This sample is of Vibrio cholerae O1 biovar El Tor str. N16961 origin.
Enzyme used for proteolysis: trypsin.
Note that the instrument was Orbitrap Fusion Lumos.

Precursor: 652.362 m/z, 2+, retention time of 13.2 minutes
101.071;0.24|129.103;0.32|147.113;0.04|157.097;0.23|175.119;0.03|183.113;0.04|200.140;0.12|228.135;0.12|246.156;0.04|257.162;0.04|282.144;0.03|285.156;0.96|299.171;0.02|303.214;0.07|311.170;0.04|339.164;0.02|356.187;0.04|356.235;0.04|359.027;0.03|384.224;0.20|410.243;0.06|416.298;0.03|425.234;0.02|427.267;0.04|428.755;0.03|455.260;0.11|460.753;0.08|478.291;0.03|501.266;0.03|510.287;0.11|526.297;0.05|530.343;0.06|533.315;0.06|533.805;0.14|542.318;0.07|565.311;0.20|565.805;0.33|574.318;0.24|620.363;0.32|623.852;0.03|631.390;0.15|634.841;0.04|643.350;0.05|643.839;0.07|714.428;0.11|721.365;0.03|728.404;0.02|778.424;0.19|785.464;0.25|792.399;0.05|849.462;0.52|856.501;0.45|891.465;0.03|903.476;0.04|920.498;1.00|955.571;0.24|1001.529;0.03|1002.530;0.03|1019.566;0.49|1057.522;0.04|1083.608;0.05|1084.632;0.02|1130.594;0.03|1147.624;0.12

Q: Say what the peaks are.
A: 147.113 y1 +K, 303.214 y2 +R, 416.298 y3 +L, 530.343 y4 +N, 631.390 y5 +T, 778.424 y6 +M[+15.9949], 849.462 y7 +A, 425.234 y7^2+, 920.498 y8 +A, 460.753 y8^2+, 1019.566 y9 +V, 510.287 y9^2+, 1147.624 y10 +Q, 574.318 y10^2+, 623.852 y11^2+ +V, 157.097 b2 +GV, 285.156 b3 +Q, 384.224 b4 +V, 455.260 b5 +A, 526.297 b6 +A, 714.428 y6-64, 785.464 y7-64, 856.501 y8-64, 903.476 y8-17, 428.755 y8-64^2+, 955.571 y9-64, 478.291 y9-64^2+, 1130.594 y10-17, 542.318 y10-64^2+, 565.311 y10-18^2+, 565.805 y10-17^2+, 129.103 a2, 257.162 a3, 427.267 a5, 620.363 parent-64^2+, 643.350 parent-18^2+, 200.140 int(VQ-28), 228.135 int(VQ), 299.171 int(QVA), 101.071 immonium Q

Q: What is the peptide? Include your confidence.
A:
  GVQVAAM[+15.9949]TNLRK: 0.99

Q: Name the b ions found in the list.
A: b2, b3, b4, b5 and b6.

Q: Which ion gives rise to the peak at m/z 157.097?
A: m/z 157.097 is labelled b2, which refers to the first 2 residues (GV), charge 1+.

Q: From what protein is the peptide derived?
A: Large ribosomal subunit protein uL10 (rplJ, Q9KV32), residues 32 to 43.

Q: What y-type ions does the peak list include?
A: y1, y2, y3, y4, y5, y6, y7, y8, y9, y10 and y11.